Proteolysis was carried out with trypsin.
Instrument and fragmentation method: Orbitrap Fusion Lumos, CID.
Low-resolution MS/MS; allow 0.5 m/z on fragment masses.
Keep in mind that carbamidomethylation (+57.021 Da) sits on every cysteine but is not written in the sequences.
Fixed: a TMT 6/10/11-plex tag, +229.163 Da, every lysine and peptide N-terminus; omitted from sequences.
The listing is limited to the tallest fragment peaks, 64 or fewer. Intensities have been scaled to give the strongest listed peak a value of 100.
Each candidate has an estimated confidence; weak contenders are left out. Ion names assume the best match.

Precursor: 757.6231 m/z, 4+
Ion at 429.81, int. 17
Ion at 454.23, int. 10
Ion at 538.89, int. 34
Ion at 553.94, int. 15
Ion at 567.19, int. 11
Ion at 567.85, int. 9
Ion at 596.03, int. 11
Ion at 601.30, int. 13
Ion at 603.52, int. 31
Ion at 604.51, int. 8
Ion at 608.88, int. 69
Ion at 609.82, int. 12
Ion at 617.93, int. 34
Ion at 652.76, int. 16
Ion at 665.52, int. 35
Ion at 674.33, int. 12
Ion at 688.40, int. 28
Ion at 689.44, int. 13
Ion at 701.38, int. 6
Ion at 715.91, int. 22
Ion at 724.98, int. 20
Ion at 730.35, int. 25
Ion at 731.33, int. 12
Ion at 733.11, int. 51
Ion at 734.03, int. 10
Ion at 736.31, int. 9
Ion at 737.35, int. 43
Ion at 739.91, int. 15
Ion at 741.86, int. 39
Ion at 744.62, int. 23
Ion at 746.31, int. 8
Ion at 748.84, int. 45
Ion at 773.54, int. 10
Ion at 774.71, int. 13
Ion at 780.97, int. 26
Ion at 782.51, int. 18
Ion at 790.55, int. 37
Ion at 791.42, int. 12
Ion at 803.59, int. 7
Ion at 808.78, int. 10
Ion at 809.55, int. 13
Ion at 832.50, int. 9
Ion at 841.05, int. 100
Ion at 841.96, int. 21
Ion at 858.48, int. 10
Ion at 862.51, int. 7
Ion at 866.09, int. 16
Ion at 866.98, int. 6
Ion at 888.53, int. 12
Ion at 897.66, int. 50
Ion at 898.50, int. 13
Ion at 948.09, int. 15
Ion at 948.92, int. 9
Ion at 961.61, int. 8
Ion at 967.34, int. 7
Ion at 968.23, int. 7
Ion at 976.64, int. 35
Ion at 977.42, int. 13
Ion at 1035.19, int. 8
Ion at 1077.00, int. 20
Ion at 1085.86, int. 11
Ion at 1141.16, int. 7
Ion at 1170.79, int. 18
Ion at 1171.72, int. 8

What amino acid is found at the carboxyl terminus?
Lysine, symbol K.

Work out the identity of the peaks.
688.40 [y4], 803.59 [y5], 553.94 [y7 2+], 603.52 [y8 2+], 733.11 [y10 2+], 790.55 [y11 2+], 841.05 [y12 2+], 897.66 [y13 2+], 948.09 [y14 2+], 976.64 [y15 2+], 1085.86 [y16 2+], 454.23 [b2], 601.30 [b3], 730.35 [b4], 858.48 [b5], 429.81 [b5 2+], 538.89 [b6 2+], 567.19 [b7 2+], 617.93 [b8 2+], 674.33 [b9 2+], 724.98 [b10 2+], 782.51 [b11 2+], 862.51 [b12 2+], 961.61 [b14 2+], 1035.19 [b15 2+], 1170.79 [b17 2+], 715.91 [b10-H2O 2+], 773.54 [b11-H2O 2+], 689.44 [y4 13C], 731.33 [b4 13C]

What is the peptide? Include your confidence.
SHFEQW(diox)GTLTDCVVM(ox)RDPNTK
Certainty: 90%
Not ruled out: -

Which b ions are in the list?
b2, b3, b4, b5, b6, b7, b8, b9, b10, b11, b12, b14, b15 and b17.

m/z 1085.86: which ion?
m/z 1085.86 is y16 2+: the last 16 residues (WGTLTDCVVMRDPNTK), charge 2+.